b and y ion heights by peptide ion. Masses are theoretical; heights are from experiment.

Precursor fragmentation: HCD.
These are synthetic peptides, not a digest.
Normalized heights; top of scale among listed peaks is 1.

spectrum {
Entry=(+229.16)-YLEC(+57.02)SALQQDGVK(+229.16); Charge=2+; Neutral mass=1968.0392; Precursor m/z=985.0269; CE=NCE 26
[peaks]
376.276 / 0.47 (y1)
393.234 / 0.23 (b1)
475.344 / 0.03 (y2)
506.318 / 0.16 (b2)
532.366 / 1.00 (y3)
635.360 / 0.24 (b3)
647.393 / 0.12 (y4)
775.451 / 0.12 (y5)
795.391 / 0.11 (b4)
882.423 / 0.12 (b5)
903.510 / 0.18 (y6)
953.460 / 0.32 (b6)
1016.594 / 0.14 (y7)
1066.544 / 0.22 (b7)
1087.631 / 0.09 (y8)
1174.663 / 0.09 (y9)
1194.603 / 0.19 (b8)
1322.661 / 0.08 (b9)
1334.694 / 0.21 (y10)
1437.688 / 0.65 (b10)
1463.736 / 0.12 (y11)
1494.710 / 0.04 (b11)
1576.820 / 0.13 (y12)
1593.778 / 0.17 (b12)
}

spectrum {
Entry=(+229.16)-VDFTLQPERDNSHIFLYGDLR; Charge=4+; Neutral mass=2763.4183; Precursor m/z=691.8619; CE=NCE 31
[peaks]
175.119 / 0.07 (y1)
288.203 / 0.94 (y2)
329.239 / 0.02 (b1)
403.230 / 0.04 (y3)
444.266 / 0.07 (b2)
460.251 / 0.12 (y4)
498.779 / 0.01 (y8++)
567.309 / 0.02 (y9++)
590.299 / 0.76 (b13+++)
591.334 / 0.05 (b3)
611.308 / 0.02 (y15+++)
623.315 / 0.43 (y5)
627.993 / 0.42 (b14+++)
658.364 / 0.02 (b9++)
667.846 / 0.01 (y11++)
677.016 / 0.45 (b15+++)
714.711 / 0.20 (b16+++)
715.878 / 0.08 (b10++)
736.399 / 0.44 (y6)
769.065 / 0.04 (b17+++)
772.899 / 0.09 (b11++)
774.394 / 0.02 (y19+++)
788.073 / 0.01 (b18+++)
803.410 / 0.03 (y13++)
805.466 / 0.13 (b5)
816.415 / 0.83 (b12++)
826.415 / 0.45 (b19+++)
883.467 / 1.00 (y7)
884.944 / 0.86 (b13++)
916.458 / 0.22 (y15++)
933.524 / 0.06 (b6)
941.486 / 0.13 (b14++)
980.487 / 0.05 (y16++)
996.551 / 0.19 (y8)
1015.021 / 0.04 (b15++)
1037.029 / 0.02 (y17++)
1071.563 / 0.01 (b16++)
}

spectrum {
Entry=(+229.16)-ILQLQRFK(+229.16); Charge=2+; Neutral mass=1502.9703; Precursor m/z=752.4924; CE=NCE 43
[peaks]
343.254 / 1.00 (b1)
376.276 / 0.40 (y1)
404.256 / 0.01 (y4++)
456.338 / 0.46 (b2)
460.798 / 0.02 (y5++)
491.324 / 0.04 (b6++)
523.344 / 0.31 (y2)
524.827 / 0.02 (y6++)
581.369 / 0.03 (y7++)
584.397 / 0.55 (b3)
679.445 / 0.05 (y3)
697.481 / 0.18 (b4)
807.504 / 0.06 (y4)
825.540 / 0.13 (b5)
920.588 / 0.06 (y5)
981.641 / 0.04 (b6)
1048.646 / 0.08 (y6)
1128.709 / 0.02 (b7)
1161.731 / 0.17 (y7)
}

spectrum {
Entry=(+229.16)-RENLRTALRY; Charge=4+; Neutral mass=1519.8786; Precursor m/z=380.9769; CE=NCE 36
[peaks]
182.081 / 0.21 (y1)
193.639 / 0.21 (b1++)
258.161 / 0.24 (b2++)
300.186 / 0.26 (b5+++)
315.182 / 0.89 (b3++)
333.868 / 0.16 (b6+++)
338.182 / 0.55 (y2)
357.547 / 0.11 (b7+++)
371.724 / 0.26 (b4++)
390.230 / 0.16 (y6++)
395.242 / 0.24 (b8+++)
446.772 / 0.26 (y7++)
447.276 / 0.16 (b9+++)
451.266 / 1.00 (y3)
500.298 / 0.08 (b6++)
503.793 / 0.21 (y8++)
515.314 / 0.16 (b2)
522.303 / 0.95 (y4)
535.817 / 0.16 (b7++)
568.315 / 0.18 (y9++)
592.359 / 0.21 (b8++)
623.351 / 0.76 (y5)
629.357 / 0.08 (b3)
742.441 / 0.11 (b4)
}

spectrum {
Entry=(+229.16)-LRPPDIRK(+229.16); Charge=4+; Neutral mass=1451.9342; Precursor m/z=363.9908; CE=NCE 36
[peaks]
250.181 / 0.10 (b2++)
254.167 / 0.02 (y4+++)
266.692 / 0.03 (y2++)
298.708 / 0.05 (b3++)
323.234 / 1.00 (y3++)
343.254 / 0.11 (b1)
347.234 / 0.04 (b4++)
376.276 / 0.31 (y1)
380.748 / 0.04 (y4++)
404.748 / 0.55 (b5++)
429.274 / 0.07 (y5++)
477.800 / 0.06 (y6++)
499.355 / 0.02 (b2)
}

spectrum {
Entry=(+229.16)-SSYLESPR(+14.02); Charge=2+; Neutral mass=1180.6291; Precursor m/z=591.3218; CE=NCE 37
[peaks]
189.135 / 0.83 (y1)
286.187 / 0.43 (y2)
317.202 / 0.41 (b1)
373.219 / 1.00 (y3)
404.234 / 0.34 (b2)
502.262 / 0.11 (y4)
567.298 / 0.74 (b3)
615.346 / 0.11 (y5)
680.382 / 0.50 (b4)
778.409 / 0.08 (y6)
809.424 / 0.67 (b5)
865.441 / 0.15 (y7)
896.456 / 0.40 (b6)
993.509 / 0.05 (b7)
}

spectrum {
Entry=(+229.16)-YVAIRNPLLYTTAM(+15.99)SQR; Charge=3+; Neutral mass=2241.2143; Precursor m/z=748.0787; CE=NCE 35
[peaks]
175.119 / 0.92 (y1)
269.126 / 0.06 (y4++)
303.178 / 0.22 (y2)
355.169 / 0.06 (y6++)
390.210 / 0.20 (y3)
393.234 / 0.46 (b1)
416.766 / 0.92 (b5++)
473.787 / 0.72 (b6++)
492.302 / 0.34 (b2)
522.314 / 0.12 (b7++)
563.339 / 0.60 (b3)
578.856 / 0.58 (b8++)
608.282 / 0.04 (y5)
635.398 / 0.80 (b9++)
676.423 / 0.42 (b4)
709.330 / 0.06 (y6)
716.929 / 1.00 (b10++)
767.453 / 0.40 (b11++)
810.377 / 0.18 (y7)
817.977 / 0.46 (b12++)
832.524 / 0.14 (b5)
853.496 / 0.46 (b13++)
925.501 / 0.12 (y16++)
927.013 / 0.10 (b14++)
973.441 / 0.24 (y8)
1034.559 / 0.24 (b16++)
1086.525 / 0.14 (y9)
1156.704 / 0.08 (b8)
1269.788 / 0.16 (b9)
1296.662 / 0.14 (y11)
}

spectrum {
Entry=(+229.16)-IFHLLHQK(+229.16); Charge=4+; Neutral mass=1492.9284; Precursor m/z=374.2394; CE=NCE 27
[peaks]
252.671 / 0.11 (y2++)
314.194 / 0.59 (b3++)
321.200 / 0.62 (y3++)
330.874 / 0.19 (b6+++)
335.545 / 0.14 (y6+++)
343.254 / 0.47 (b1)
370.736 / 0.52 (b4++)
373.561 / 0.14 (b7+++)
376.276 / 1.00 (y1)
377.742 / 0.28 (y4++)
384.568 / 0.03 (y7+++)
427.279 / 0.14 (b5++)
434.284 / 0.45 (y5++)
490.323 / 0.87 (b2)
495.808 / 0.19 (b6++)
502.814 / 0.15 (y6++)
504.334 / 0.50 (y2)
576.348 / 0.03 (y7++)
627.382 / 0.27 (b3)
641.393 / 0.06 (y3)
740.466 / 0.15 (b4)
754.477 / 0.03 (y4)
853.550 / 0.21 (b5)
}

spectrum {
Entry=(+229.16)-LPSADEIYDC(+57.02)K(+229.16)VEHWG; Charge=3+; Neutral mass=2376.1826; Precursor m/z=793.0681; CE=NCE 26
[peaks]
262.119 / 0.12 (y2)
343.254 / 0.35 (b1)
399.178 / 0.40 (y3)
528.220 / 0.11 (y4)
572.792 / 0.24 (y7++)
627.289 / 0.08 (y5)
630.306 / 0.07 (y8++)
711.837 / 0.06 (y9++)
713.403 / 0.17 (b5)
768.379 / 1.00 (y10++)
832.901 / 0.19 (y11++)
842.446 / 0.22 (b6)
875.958 / 0.25 (b11++)
925.492 / 0.33 (b12++)
955.530 / 0.17 (b7)
990.013 / 0.96 (b13++)
1017.975 / 0.36 (y15++)
1058.543 / 0.28 (b14++)
1144.577 / 0.04 (y7)
1233.620 / 0.15 (b9)
1259.604 / 0.06 (y8)
}

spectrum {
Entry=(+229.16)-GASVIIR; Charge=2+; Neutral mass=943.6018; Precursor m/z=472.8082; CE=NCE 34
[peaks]
175.119 / 1.00 (y1)
287.192 / 0.04 (b1)
288.203 / 0.05 (y2)
358.229 / 0.05 (b2)
401.287 / 0.03 (y3)
445.261 / 0.18 (b3)
500.355 / 0.02 (y4)
544.329 / 0.76 (b4)
587.388 / 0.04 (y5)
657.413 / 0.89 (b5)
658.425 / 0.27 (y6)
770.497 / 0.24 (b6)
}

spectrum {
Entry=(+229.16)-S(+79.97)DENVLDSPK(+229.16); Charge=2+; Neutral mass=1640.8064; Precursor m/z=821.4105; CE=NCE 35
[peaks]
376.276 / 0.40 (y1)
397.169 / 0.12 (b1)
473.328 / 0.67 (y2)
512.195 / 0.14 (b2)
560.361 / 1.00 (y3)
641.238 / 0.07 (b3)
755.281 / 0.08 (b4)
788.472 / 0.22 (y5)
854.349 / 0.06 (b5)
887.540 / 0.08 (y6)
967.434 / 0.06 (b6)
1001.583 / 0.06 (y7)
1082.460 / 0.12 (b7)
1130.625 / 0.08 (y8)
1245.652 / 0.04 (y9)
}

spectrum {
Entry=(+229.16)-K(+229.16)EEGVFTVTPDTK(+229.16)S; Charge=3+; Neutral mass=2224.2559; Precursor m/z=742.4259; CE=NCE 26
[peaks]
294.218 / 0.01 (b1++)
358.739 / 0.06 (b2++)
388.721 / 0.35 (y5++)
423.260 / 0.10 (b3++)
439.245 / 0.18 (y6++)
451.771 / 0.07 (b4++)
463.308 / 0.05 (y2)
501.305 / 0.28 (b5++)
539.303 / 0.01 (y8++)
564.355 / 0.23 (y3)
574.839 / 0.38 (b6++)
587.428 / 0.01 (b1)
612.837 / 0.01 (y9++)
625.363 / 0.62 (b7++)
674.897 / 0.66 (b8++)
679.382 / 0.07 (y4)
725.421 / 1.00 (b9++)
776.435 / 0.79 (y5)
831.461 / 0.07 (b11++)
877.483 / 0.25 (y6)
976.551 / 0.06 (y7)
1001.603 / 0.03 (b5)
1077.599 / 0.06 (y8)
1148.672 / 0.02 (b6)
1224.667 / 0.03 (y9)
1249.719 / 0.02 (b7)
1348.788 / 0.02 (b8)
}

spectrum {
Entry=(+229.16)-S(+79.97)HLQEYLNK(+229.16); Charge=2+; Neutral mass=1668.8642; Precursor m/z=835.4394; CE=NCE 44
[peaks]
376.276 / 1.00 (y1)
397.169 / 0.15 (b1)
490.319 / 0.87 (y2)
534.242 / 0.08 (b6++)
603.403 / 0.44 (y3)
766.466 / 0.42 (y4)
895.509 / 0.25 (y5)
1023.567 / 0.15 (y6)
1136.651 / 0.10 (y7)
}